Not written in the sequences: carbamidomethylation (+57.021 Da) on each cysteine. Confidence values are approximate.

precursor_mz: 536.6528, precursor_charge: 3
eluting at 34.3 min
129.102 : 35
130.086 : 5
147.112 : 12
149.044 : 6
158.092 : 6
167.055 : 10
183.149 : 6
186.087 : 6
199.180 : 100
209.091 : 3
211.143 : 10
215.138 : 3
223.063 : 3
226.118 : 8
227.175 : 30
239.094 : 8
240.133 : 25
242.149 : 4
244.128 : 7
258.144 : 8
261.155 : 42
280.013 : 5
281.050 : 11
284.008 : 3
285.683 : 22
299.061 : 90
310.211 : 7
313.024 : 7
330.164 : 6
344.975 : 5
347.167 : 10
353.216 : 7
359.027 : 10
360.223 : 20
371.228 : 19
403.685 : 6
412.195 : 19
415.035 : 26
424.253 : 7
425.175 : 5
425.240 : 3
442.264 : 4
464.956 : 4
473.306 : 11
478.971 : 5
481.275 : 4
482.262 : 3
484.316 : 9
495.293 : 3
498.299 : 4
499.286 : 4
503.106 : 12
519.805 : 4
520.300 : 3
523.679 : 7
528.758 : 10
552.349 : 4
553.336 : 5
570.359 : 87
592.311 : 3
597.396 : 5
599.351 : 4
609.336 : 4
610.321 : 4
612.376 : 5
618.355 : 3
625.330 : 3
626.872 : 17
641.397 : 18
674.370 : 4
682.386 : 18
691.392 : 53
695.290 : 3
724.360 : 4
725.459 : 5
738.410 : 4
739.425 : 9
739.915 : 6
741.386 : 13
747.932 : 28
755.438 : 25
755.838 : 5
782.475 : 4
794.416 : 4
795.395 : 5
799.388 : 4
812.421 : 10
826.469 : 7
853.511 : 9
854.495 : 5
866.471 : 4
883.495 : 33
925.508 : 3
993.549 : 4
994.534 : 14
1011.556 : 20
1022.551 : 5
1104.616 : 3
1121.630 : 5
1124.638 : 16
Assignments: 199.18: a2, 570.36: y5, 691.39: y13²⁺, 261.16: y2, 129.10: y1-H2O, 883.50: y9, 227.18: b2, 747.93: y14²⁺, 755.44: y7, 240.13: int. EK-H2O, 285.68: y5²⁺, 360.22: y3, 1011.56: y10, 371.23: int. IEK, 641.40: y6, 682.39: y13-H2O²⁺, 626.87: y12²⁺, 1124.64: y11, 994.53: y10-NH3, 147.11: y1, 473.31: y4, 211.14: int. PL, 484.32: b4, 853.51: b8, 739.43: y14-NH3²⁺, 258.14: int. EK, 310.21: int. PLV, 353.22: int. IEK-H2O, 424.25: int. PLVN, 826.47: y8, 244.13: y2-NH3, 186.09: int. QG, 183.15: int. PL-CO, 158.09: int. QG-CO, 130.09: y1-NH3, 553.34: y5-NH3, 725.46: b6, 597.40: b5, 866.47: y9-NH3, 242.15: int. IQ, 499.29: int. EKIQ, 782.48: b7, 738.41: y7-NH3, 618.36: y12-NH3²⁺
Likeliest peptide: IIEKIQGANAPLVNK
Confidence: confident
Formula: C72H126N20O21; Theoretical neutral mass: 1606.9406 Da; Precursor error: -2.5 ppm; Intensity explained: 65%; Backbone bonds with an ion: 14 of 14; Protein: Thioredoxin domain-containing protein 3 (NME8, Q8N427); Measured neutral mass: 1606.937 Da; Residues whose order the peaks leave open: none

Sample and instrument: Organism: Homo sapiens. Proteins were cut into peptides with trypsin. Peptide fragmentation: HCD.